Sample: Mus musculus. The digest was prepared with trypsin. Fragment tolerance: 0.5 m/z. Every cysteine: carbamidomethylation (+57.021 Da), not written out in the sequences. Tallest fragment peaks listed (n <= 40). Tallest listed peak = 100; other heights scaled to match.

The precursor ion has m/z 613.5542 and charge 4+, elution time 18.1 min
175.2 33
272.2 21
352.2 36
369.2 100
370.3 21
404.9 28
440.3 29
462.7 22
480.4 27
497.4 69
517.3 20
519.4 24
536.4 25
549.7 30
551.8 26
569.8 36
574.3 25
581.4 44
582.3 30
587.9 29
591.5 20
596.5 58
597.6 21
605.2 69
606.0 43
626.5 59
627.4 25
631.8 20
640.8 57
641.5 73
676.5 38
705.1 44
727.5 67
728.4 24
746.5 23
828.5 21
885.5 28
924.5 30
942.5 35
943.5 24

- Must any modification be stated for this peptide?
  None to report.

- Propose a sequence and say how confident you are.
  HRGEKEAAGTTAAAGTGGTTEQPPR
P(correct): 0.99
Not ruled out: none

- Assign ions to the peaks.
  y1 175.2, y2 272.2, y3 369.2, y4 497.4, y5 626.5, y6 727.5, y7 828.5, y8 885.5, y9 942.5, b4 480.4, b7^2 404.9, b8^2 440.3, b10^2 519.4, b11^2 569.8, b12^2 605.2, b13^2 640.8, b14^2 676.5, b15^2 705.1, b12-H2O^2 596.5, b16-H2O^2 746.5, y3 isotope 370.3, y5 isotope 627.4, y6 isotope 728.4, y9 isotope 943.5

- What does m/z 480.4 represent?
  The peak at m/z 480.4 belongs to b4, i.e. the first 4 residues (HRGE), charge 1+.